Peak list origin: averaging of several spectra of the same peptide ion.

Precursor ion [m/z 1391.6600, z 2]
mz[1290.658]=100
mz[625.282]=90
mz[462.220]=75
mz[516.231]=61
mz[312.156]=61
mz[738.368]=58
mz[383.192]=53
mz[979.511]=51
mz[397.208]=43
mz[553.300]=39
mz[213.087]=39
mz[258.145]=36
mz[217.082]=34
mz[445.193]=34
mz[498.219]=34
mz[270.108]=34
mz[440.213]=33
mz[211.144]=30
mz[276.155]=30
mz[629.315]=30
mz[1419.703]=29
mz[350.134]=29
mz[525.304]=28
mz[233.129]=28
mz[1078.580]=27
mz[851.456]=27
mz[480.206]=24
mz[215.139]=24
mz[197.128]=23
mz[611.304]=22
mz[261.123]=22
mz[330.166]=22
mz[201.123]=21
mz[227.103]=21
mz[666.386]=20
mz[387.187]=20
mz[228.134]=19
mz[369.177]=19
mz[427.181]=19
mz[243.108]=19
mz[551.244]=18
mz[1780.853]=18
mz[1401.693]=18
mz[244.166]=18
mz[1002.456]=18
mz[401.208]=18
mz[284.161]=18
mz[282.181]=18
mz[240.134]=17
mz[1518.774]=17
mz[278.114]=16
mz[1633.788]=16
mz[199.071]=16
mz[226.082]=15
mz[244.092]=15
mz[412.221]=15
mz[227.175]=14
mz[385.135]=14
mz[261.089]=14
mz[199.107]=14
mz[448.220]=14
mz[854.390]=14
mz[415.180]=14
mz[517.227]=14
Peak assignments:
197.128 internal-TL-18
199.071 b2-18
199.107 internal-EP-28
213.087 internal-PD
215.139 internal-TL
217.082 b2
227.103 internal-EP
227.175 internal-LL
228.134 internal-VGA
243.108 internal-QN
258.145 y2-18
276.155 y2
312.156 b3-18
330.166 b3
350.134 internal-YGE
369.177 internal-PDVG
387.187 y3-18
401.208 internal-TLDA
427.181 b4-18
440.213 internal-PDVGA
445.193 b4
462.220 y4
498.219 b5-18
516.231 b5
517.227 b5 iso1
553.300 internal-PDVGAL
611.304 b6-18
625.282 y5
629.315 b6
738.368 y6
851.456 y7
854.390 b8-17
979.511 y9
1002.456 b9
1078.580 y10
1290.658 y12
1401.693 y13-18
1419.703 y13
1518.774 y14
1633.788 y15
1780.853 y16
Ranking:
1) DTLDALQNMFDVEPDVGALLYGEEK | very strong, 99%
Chemical formula: C122H188N28O44S
Monoisotopic mass: 2781.3055 Da
Matched intensity: 72%
Bond coverage: 17 of 24
From protein: Hydrogenase maturation factor HypC (hypC, P0AAM3)
Residues: 66-90

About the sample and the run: The sample material stems from Escherichia coli. Peptides were fragmented with HCD.